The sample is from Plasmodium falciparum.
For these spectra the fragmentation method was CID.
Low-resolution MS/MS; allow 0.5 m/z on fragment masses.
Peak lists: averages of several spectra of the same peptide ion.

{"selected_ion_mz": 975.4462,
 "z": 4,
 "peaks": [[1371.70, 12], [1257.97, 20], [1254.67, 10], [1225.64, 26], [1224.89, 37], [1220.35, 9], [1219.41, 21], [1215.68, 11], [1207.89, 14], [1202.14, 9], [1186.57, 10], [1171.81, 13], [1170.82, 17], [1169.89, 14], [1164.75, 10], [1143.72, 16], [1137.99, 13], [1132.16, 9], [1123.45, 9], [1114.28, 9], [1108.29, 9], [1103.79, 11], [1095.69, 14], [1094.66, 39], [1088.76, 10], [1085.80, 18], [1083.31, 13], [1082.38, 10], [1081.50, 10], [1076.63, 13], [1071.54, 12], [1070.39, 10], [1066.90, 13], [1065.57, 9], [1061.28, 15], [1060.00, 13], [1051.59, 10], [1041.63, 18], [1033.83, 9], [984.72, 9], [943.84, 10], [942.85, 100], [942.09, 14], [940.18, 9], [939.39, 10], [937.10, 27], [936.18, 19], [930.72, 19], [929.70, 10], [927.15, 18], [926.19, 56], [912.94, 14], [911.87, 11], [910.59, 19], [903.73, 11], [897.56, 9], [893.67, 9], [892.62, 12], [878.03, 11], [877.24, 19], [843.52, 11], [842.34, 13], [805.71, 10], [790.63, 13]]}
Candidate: KDFAQNDEYLFNKS(ph)NDEEMFVNVNHGSATTLLK (75%); else KDFAQNDEY(ph)LFNKSNDEEMFVNVNHGSATTLLK (15%)
The site of the modification is ambiguous.
Peaks accounted for for the first candidate: 790.63 y8 | 1041.63 y10 | 1254.67 y12 | 1207.89 y21²⁺ | 1371.70 b11 | 1094.66 y20-H3PO4²⁺ | 1224.89 b20-H3PO4²⁺ or b10